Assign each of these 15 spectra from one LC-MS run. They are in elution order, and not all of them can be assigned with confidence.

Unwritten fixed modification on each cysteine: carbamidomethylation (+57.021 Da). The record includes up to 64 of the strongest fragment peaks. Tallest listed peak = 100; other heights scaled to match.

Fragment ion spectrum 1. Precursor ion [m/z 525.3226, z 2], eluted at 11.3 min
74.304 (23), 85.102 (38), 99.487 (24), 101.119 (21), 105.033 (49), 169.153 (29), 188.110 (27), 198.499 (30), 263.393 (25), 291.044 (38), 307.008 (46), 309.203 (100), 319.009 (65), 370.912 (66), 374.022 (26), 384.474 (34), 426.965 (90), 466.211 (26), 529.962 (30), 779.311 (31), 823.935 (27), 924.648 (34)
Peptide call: unidentified

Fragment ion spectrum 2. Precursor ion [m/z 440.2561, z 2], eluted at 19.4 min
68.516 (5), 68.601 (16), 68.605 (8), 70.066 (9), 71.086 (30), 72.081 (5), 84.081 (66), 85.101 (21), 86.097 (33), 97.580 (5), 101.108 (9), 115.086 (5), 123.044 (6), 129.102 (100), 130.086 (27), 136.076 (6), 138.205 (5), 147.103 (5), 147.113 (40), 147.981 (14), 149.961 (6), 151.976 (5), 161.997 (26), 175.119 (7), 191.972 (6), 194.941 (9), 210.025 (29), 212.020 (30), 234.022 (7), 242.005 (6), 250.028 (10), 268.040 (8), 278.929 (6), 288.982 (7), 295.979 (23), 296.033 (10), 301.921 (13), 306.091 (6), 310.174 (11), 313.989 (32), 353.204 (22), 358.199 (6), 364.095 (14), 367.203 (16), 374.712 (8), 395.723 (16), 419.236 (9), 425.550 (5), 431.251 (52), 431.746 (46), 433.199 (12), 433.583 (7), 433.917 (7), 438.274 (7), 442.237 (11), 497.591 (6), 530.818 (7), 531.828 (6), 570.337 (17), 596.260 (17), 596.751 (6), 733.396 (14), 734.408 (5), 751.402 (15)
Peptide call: unassigned

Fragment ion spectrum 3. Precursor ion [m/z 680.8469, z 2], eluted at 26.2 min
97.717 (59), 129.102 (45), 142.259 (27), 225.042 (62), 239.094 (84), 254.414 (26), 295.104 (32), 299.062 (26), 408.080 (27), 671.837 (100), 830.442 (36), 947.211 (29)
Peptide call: not identified

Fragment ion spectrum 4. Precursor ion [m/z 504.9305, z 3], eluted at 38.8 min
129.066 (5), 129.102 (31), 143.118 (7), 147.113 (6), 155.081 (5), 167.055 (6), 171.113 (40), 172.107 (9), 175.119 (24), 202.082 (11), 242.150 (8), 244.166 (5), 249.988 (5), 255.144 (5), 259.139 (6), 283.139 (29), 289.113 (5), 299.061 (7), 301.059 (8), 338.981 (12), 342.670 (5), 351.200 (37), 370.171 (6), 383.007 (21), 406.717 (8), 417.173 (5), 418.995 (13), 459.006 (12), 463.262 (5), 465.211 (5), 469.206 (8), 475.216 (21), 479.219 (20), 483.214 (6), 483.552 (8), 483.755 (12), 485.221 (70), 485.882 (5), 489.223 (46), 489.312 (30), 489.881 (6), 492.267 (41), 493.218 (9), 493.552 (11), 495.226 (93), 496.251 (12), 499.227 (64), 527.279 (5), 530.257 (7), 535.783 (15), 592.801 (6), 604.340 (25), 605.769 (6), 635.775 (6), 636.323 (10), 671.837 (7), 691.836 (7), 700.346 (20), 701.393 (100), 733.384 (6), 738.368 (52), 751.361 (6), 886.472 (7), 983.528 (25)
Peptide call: no confident match

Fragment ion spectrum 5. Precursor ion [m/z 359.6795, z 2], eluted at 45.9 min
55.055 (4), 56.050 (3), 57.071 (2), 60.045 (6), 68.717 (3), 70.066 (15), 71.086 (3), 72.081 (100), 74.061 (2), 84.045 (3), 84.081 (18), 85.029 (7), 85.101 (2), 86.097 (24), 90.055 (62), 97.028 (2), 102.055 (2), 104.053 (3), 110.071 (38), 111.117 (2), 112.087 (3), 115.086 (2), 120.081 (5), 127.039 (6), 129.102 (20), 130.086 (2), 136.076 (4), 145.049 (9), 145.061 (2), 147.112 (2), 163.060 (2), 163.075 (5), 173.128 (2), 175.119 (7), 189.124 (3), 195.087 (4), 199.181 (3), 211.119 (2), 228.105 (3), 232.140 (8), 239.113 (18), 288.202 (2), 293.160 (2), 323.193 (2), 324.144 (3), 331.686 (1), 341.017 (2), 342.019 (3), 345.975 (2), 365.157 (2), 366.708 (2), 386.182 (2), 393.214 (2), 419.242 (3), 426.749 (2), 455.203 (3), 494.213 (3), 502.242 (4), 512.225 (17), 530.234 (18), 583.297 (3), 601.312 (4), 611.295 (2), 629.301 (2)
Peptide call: not identified

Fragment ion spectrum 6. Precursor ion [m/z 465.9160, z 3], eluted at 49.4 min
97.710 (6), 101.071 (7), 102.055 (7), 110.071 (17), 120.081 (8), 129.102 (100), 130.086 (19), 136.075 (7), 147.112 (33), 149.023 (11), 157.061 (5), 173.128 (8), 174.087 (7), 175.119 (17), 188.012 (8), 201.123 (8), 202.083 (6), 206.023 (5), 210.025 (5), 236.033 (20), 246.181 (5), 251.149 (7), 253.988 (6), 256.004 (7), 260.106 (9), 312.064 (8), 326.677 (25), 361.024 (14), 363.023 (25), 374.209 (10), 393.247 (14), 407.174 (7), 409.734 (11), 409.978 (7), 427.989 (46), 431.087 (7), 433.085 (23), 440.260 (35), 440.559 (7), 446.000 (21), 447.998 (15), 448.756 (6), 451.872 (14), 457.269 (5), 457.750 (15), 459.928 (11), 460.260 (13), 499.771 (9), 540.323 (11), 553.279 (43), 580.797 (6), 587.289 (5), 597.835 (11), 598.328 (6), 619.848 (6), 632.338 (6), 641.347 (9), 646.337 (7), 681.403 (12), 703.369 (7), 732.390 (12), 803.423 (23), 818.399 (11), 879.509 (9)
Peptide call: NSDSLPHRLSAAK [high]
Mods: none; Share of listed intensity explained: 32%
Fragment matches:
97.710 6 unknown
101.071 7 unknown
102.055 7 unknown
110.071 17 imm. H
120.081 8 unknown
129.102 100 y1-H2O
130.086 19 y1-NH3
136.075 7 unknown
147.112 33 y1
149.023 11 unknown
157.061 5 unknown
173.128 8 unknown
174.087 7 a2
175.119 17 unknown
188.012 8 unknown
201.123 8 y2-NH3
202.083 6 b2
206.023 5 unknown
210.025 5 unknown
236.033 20 unknown
246.181 5 unknown
251.149 7 unknown
253.988 6 unknown
256.004 7 unknown
260.106 9 unknown
312.064 8 unknown
326.677 25 unknown
361.024 14 unknown
363.023 25 unknown
374.209 10 unknown
393.247 14 unknown
407.174 7 unknown
409.734 11 unknown
409.978 7 unknown
427.989 46 unknown
431.087 7 unknown
433.085 23 unknown
440.260 35 y8++
440.559 7 unknown
446.000 21 unknown
447.998 15 unknown
448.756 6 unknown
451.872 14 unknown
457.269 5 unknown
457.750 15 unknown
459.928 11 unknown
460.260 13 unknown
499.771 9 unknown
540.323 11 y10++
553.279 43 unknown
580.797 6 b11-H2O++
587.289 5 unknown
597.835 11 y11++
598.328 6 unknown
619.848 6 unknown
632.338 6 y12-H2O++
641.347 9 y12++
646.337 7 unknown
681.403 12 unknown
703.369 7 unknown
732.390 12 unknown
803.423 23 unknown
818.399 11 unknown
879.509 9 y8

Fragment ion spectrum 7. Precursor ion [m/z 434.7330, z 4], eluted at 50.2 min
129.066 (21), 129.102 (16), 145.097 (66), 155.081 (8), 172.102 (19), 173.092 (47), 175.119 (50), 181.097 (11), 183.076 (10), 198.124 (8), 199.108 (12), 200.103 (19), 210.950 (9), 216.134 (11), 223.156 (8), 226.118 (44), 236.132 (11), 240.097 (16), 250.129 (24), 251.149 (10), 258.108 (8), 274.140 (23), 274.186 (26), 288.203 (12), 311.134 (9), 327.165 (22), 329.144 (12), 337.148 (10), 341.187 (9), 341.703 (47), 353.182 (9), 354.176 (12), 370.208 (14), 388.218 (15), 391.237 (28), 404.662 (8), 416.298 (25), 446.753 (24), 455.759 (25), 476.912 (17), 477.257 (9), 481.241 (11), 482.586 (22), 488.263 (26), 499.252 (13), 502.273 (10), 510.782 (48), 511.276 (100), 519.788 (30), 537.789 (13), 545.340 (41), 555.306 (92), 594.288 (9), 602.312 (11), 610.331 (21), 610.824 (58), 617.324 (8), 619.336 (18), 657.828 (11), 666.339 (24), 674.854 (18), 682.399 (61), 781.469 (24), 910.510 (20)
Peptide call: TATPQQAQEVHEKLR [very high]
Mods: none; Share of listed intensity explained: 76%
Fragment matches:
129.066 21 unknown
129.102 16 unknown
145.097 66 a2
155.081 8 b2-H2O
172.102 19 unknown
173.092 47 b2
175.119 50 y1
181.097 11 internal TP-H2O
183.076 10 unknown
198.124 8 internal PQ-CO
199.108 12 internal TP
200.103 19 internal QA
210.950 9 unknown
216.134 11 unknown
223.156 8 unknown
226.118 44 internal PQ
236.132 11 unknown
240.097 16 internal QE-H2O
250.129 24 unknown
251.149 10 unknown
258.108 8 internal QE
274.140 23 b3
274.186 26 unknown
288.203 12 y2
311.134 9 internal AQE-H2O
327.165 22 internal TPQ
329.144 12 internal AQE
337.148 10 unknown
341.187 9 unknown
341.703 47 y5++
353.182 9 b4-H2O
354.176 12 internal PQQ
370.208 14 unknown
388.218 15 unknown
391.237 28 y6++
404.662 8 unknown
416.298 25 y3
446.753 24 y7-H2O++
455.759 25 y7++
476.912 17 unknown
477.257 9 unknown
481.241 11 b5-H2O
482.586 22 unknown
488.263 26 y12+++
499.252 13 b5
502.273 10 unknown
510.782 48 y8-H2O++
511.276 100 y8-NH3++
519.788 30 y8++
537.789 13 unknown
545.340 41 y4
555.306 92 y9++
594.288 9 unknown
602.312 11 unknown
610.331 21 y10-H2O++
610.824 58 y10-NH3++
617.324 8 unknown
619.336 18 y10++
657.828 11 unknown
666.339 24 unknown
674.854 18 y11-NH3++
682.399 61 y5
781.469 24 y6
910.510 20 y7

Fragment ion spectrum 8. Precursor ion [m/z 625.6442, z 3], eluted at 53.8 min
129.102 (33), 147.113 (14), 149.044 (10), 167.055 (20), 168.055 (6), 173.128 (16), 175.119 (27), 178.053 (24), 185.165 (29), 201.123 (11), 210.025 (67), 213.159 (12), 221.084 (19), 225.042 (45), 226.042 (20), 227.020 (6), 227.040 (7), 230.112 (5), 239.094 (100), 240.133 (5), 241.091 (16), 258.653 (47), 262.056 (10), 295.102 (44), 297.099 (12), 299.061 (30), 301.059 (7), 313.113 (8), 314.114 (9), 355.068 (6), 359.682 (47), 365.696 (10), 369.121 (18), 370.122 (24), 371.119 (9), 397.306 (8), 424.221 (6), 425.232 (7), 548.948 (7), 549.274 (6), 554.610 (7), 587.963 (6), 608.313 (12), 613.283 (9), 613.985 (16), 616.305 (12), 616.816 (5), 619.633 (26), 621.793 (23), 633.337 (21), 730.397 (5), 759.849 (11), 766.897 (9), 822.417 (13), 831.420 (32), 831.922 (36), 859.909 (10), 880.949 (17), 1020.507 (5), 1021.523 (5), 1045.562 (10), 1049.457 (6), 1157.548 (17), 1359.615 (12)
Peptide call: LSRFEPPQSDSDGQRR [high]
Mods: none; Share of listed intensity explained: 26%
Fragment matches:
129.102 33 unknown
147.113 14 unknown
149.044 10 unknown
167.055 20 unknown
168.055 6 unknown
173.128 16 a2
175.119 27 y1
178.053 24 unknown
185.165 29 unknown
201.123 11 b2
210.025 67 unknown
213.159 12 unknown
221.084 19 unknown
225.042 45 unknown
226.042 20 unknown
227.020 6 unknown
227.040 7 unknown
230.112 5 unknown
239.094 100 unknown
240.133 5 unknown
241.091 16 unknown
258.653 47 y4++
262.056 10 unknown
295.102 44 unknown
297.099 12 unknown
299.061 30 unknown
301.059 7 unknown
313.113 8 unknown
314.114 9 unknown
355.068 6 unknown
359.682 47 y6++
365.696 10 b6++
369.121 18 unknown
370.122 24 unknown
371.119 9 unknown
397.306 8 unknown
424.221 6 unknown
425.232 7 unknown
548.948 7 unknown
549.274 6 unknown
554.610 7 unknown
587.963 6 unknown
608.313 12 unknown
613.283 9 y11-NH3++
613.985 16 unknown
616.305 12 b5-NH3
616.816 5 unknown
619.633 26 precursor-H2O+++
621.793 23 y11++
633.337 21 b5
730.397 5 unknown
759.849 11 y13++
766.897 9 unknown
822.417 13 unknown
831.420 32 unknown
831.922 36 unknown
859.909 10 unknown
880.949 17 unknown
1020.507 5 unknown
1021.523 5 unknown
1045.562 10 unknown
1049.457 6 unknown
1157.548 17 b10
1359.615 12 b12

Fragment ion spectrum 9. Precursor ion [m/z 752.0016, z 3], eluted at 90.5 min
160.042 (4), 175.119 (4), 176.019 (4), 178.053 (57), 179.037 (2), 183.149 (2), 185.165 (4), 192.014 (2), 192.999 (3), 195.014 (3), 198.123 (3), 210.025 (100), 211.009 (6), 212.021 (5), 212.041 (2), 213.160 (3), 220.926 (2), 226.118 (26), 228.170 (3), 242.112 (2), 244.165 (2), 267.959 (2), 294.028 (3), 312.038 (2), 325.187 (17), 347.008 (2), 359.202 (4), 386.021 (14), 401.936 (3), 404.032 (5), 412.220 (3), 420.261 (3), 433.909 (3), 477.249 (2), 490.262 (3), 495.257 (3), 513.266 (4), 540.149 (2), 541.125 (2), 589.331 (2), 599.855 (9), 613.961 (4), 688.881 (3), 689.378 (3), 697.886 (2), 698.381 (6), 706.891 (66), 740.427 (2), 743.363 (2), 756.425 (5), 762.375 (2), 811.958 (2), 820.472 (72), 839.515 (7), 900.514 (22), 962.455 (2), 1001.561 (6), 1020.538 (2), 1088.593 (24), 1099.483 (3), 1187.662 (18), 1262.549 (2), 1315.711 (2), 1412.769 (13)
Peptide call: unidentified

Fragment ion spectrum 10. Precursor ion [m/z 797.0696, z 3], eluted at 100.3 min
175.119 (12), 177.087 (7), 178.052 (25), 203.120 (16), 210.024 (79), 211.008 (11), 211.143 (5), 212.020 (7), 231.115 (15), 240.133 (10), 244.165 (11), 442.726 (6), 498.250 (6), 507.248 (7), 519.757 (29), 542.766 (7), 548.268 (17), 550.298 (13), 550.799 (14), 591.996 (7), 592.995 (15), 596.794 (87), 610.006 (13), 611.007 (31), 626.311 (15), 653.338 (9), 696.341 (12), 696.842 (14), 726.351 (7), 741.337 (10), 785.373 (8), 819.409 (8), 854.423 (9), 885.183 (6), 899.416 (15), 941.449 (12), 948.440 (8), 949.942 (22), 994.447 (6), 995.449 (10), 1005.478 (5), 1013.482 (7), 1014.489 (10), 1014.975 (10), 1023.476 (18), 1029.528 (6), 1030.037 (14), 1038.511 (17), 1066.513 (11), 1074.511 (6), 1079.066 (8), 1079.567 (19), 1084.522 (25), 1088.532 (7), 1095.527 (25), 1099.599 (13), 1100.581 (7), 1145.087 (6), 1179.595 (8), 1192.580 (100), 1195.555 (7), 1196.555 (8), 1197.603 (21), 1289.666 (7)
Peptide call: EKAEAQQVEALPGPSLDQWHR [very high]
Mods: none; Share of listed intensity explained: 47%; Protein: ADP-ribosylation factor-like protein 6-interacting protein 4 (ARL6IP4, Q66PJ3)
Fragment matches:
175.119 12 y1
177.087 7 unknown
178.052 25 unknown
203.120 16 unknown
210.024 79 unknown
211.008 11 unknown
211.143 5 internal LP
212.020 7 unknown
231.115 15 unknown
240.133 10 b2-H2O
244.165 11 unknown
442.726 6 b8++
498.250 6 y3
507.248 7 b9++
519.757 29 y8++
542.766 7 b10++
548.268 17 y9++
550.298 13 unknown
550.799 14 unknown
591.996 7 unknown
592.995 15 unknown
596.794 87 y10++
610.006 13 unknown
611.007 31 unknown
626.311 15 y4
653.338 9 y11++
696.341 12 unknown
696.842 14 unknown
726.351 7 unknown
741.337 10 y5
785.373 8 b7
819.409 8 unknown
854.423 9 y6
885.183 6 unknown
899.416 15 unknown
941.449 12 y7
948.440 8 unknown
949.942 22 unknown
994.447 6 unknown
995.449 10 unknown
1005.478 5 unknown
1013.482 7 b9
1014.489 10 unknown
1014.975 10 unknown
1023.476 18 unknown
1029.528 6 unknown
1030.037 14 unknown
1038.511 17 y8
1066.513 11 y19++
1074.511 6 unknown
1079.066 8 unknown
1079.567 19 unknown
1084.522 25 b10
1088.532 7 unknown
1095.527 25 y9
1099.599 13 unknown
1100.581 7 unknown
1145.087 6 unknown
1179.595 8 b11-H2O
1192.580 100 y10
1195.555 7 unknown
1196.555 8 unknown
1197.603 21 b11
1289.666 7 unknown

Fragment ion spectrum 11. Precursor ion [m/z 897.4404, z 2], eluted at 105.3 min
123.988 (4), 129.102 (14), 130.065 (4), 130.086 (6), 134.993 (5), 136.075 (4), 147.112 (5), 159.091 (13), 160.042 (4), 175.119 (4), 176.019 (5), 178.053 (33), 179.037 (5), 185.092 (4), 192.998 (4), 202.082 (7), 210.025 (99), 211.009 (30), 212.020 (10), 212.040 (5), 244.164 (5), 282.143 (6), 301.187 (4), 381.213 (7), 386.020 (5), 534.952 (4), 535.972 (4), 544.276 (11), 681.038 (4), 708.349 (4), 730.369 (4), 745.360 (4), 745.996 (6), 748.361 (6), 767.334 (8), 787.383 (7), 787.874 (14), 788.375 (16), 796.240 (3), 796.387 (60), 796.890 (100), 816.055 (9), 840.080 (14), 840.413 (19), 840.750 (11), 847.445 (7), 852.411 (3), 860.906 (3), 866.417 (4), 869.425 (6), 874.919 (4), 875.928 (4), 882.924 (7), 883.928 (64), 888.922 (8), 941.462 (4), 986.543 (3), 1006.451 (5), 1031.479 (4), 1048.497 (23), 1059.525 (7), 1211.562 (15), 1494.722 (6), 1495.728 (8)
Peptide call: no reliable match

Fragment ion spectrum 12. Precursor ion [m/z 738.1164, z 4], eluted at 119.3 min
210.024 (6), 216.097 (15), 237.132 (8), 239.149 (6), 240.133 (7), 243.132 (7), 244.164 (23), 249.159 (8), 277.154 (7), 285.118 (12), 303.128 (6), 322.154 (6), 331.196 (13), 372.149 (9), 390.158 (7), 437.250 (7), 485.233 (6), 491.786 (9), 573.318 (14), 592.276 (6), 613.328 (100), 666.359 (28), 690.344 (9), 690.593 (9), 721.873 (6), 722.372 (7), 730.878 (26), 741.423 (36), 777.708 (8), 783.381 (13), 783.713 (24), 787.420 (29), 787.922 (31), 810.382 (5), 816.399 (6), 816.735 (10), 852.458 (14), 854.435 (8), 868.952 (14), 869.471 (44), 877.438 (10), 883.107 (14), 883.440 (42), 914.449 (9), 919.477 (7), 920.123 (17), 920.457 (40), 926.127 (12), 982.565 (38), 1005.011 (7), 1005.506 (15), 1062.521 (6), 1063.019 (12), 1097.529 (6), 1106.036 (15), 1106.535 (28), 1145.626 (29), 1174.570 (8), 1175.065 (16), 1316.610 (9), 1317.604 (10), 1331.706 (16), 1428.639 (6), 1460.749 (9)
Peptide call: SSQSIVHSNGNTYLEWYLQKPGQSPK with an M+1 precursor [high]
Mods: none; Share of listed intensity explained: 58%
Fragment matches:
210.024 6 unknown
216.097 15 internal SQ
237.132 8 internal VH
239.149 6 unknown
240.133 7 unknown
243.132 7 internal LE
244.164 23 y2
249.159 8 internal YL-CO
277.154 7 internal YL
285.118 12 b3-H2O
303.128 6 b3
322.154 6 unknown
331.196 13 y3
372.149 9 b4-H2O
390.158 7 b4
437.250 7 internal SIVH
485.233 6 b5-H2O
491.786 9 y9++
573.318 14 y10++
592.276 6 internal YLEW
613.328 100 y6
666.359 28 y11++
690.344 9 unknown
690.593 9 unknown
721.873 6 y12-H2O++
722.372 7 y12-H2O++ M+1
730.878 26 y12++
741.423 36 y7
777.708 8 unknown
783.381 13 unknown
783.713 24 unknown
787.420 29 y13++
787.922 31 y13++ M+1
810.382 5 unknown
816.399 6 unknown
816.735 10 unknown
852.458 14 y8-NH3
854.435 8 unknown
868.952 14 y14++
869.471 44 unknown
877.438 10 unknown
883.107 14 unknown
883.440 42 unknown
914.449 9 unknown
919.477 7 y15++
920.123 17 unknown
920.457 40 unknown
926.127 12 unknown
982.565 38 y9
1005.011 7 y17++
1005.506 15 y17++ M+1
1062.521 6 unknown
1063.019 12 unknown
1097.529 6 unknown
1106.036 15 unknown
1106.535 28 unknown
1145.626 29 y10
1174.570 8 unknown
1175.065 16 unknown
1316.610 9 unknown
1317.604 10 unknown
1331.706 16 y11
1428.639 6 unknown
1460.749 9 y12

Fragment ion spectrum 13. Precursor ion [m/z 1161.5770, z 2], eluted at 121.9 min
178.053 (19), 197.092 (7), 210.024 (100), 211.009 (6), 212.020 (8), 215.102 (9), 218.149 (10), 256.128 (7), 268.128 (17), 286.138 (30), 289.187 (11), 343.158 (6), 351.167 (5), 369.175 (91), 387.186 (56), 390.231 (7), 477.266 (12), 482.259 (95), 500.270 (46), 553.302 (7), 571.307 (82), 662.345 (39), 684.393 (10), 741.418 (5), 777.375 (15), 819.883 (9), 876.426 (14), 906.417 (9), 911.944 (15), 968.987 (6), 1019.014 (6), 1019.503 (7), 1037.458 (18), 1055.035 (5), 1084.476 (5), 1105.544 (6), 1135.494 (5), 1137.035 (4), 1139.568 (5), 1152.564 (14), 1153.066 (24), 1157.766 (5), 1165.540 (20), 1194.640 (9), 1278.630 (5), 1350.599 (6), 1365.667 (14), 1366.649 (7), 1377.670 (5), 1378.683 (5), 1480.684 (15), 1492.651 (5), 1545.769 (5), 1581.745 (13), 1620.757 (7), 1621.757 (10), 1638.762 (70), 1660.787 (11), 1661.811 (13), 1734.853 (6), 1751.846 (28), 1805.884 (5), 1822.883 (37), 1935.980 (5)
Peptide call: no peptide assigned

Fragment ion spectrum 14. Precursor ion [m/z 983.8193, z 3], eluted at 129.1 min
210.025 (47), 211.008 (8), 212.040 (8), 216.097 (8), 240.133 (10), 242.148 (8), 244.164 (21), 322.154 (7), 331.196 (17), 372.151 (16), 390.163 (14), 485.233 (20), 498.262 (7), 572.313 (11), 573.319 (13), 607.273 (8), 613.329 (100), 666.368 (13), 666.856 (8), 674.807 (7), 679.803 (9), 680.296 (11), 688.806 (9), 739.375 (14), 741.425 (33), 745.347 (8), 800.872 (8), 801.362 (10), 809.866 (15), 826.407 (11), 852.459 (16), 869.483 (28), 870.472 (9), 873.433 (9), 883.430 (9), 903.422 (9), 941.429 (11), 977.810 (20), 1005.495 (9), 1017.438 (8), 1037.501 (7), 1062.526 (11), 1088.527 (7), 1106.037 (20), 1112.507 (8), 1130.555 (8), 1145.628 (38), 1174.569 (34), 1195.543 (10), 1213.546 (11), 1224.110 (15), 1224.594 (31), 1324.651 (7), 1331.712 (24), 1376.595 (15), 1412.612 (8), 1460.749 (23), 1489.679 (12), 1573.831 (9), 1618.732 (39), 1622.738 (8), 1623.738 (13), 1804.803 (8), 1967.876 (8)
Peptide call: SSQSIVHSNGNTYLEWYLQKPGQSPK with an M+1 precursor [high]
Mods: none; Share of listed intensity explained: 49%
Fragment matches:
210.025 47 unknown
211.008 8 unknown
212.040 8 unknown
216.097 8 internal SQ
240.133 10 unknown
242.148 8 internal LQ
244.164 21 y2
322.154 7 unknown
331.196 17 y3
372.151 16 b4-H2O
390.163 14 b4
485.233 20 b5-H2O
498.262 7 y5-H2O
572.313 11 unknown
573.319 13 y10++
607.273 8 unknown
613.329 100 y6
666.368 13 y11++
666.856 8 unknown
674.807 7 unknown
679.803 9 b13-NH3++
680.296 11 unknown
688.806 9 unknown
739.375 14 b7
741.425 33 y7
745.347 8 unknown
800.872 8 b15-NH3++
801.362 10 unknown
809.866 15 unknown
826.407 11 b8
852.459 16 y8-NH3
869.483 28 y8
870.472 9 unknown
873.433 9 unknown
883.430 9 unknown
903.422 9 unknown
941.429 11 unknown
977.810 20 precursor-NH3+++
1005.495 9 unknown
1017.438 8 unknown
1037.501 7 unknown
1062.526 11 unknown
1088.527 7 unknown
1106.037 20 unknown
1112.507 8 unknown
1130.555 8 unknown
1145.628 38 y10
1174.569 34 unknown
1195.543 10 b12-NH3
1213.546 11 unknown
1224.110 15 unknown
1224.594 31 unknown
1324.651 7 unknown
1331.712 24 y11
1376.595 15 unknown
1412.612 8 unknown
1460.749 23 y12
1489.679 12 unknown
1573.831 9 y13
1618.732 39 unknown
1622.738 8 unknown
1623.738 13 unknown
1804.803 8 unknown
1967.876 8 unknown

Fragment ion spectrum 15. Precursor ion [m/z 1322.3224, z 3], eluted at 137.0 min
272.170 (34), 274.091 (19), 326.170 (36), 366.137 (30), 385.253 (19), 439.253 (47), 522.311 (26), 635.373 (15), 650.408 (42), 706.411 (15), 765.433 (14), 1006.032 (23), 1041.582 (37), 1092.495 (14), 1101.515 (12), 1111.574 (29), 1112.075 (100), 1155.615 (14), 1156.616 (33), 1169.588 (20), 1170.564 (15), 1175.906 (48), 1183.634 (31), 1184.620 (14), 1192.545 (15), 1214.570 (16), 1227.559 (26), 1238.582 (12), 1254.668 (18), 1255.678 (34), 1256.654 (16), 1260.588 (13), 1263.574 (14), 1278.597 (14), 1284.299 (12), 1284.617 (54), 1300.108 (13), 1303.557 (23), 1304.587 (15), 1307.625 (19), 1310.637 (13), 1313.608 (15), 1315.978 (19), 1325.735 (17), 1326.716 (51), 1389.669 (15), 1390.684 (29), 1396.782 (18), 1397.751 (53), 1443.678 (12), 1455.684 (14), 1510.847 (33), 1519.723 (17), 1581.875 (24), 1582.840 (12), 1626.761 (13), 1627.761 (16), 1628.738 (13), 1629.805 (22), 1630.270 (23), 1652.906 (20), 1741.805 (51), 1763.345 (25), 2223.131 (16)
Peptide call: unassigned

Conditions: Organisms in this study: Homo sapiens and Mus musculus. Enzyme used for proteolysis: trypsin. The instrument was Q Exactive.